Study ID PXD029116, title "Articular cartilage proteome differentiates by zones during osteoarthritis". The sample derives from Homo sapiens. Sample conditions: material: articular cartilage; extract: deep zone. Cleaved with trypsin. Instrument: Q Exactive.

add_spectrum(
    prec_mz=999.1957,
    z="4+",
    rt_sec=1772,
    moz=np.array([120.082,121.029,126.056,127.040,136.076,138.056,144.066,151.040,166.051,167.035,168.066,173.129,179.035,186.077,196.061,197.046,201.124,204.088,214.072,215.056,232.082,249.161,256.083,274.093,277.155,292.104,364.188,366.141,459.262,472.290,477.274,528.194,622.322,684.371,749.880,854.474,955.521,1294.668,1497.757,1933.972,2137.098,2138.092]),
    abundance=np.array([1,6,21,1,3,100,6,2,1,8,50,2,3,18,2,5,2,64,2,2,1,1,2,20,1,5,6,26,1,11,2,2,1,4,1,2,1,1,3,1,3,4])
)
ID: unknown
Precursor neutral mass: 3992.754 Da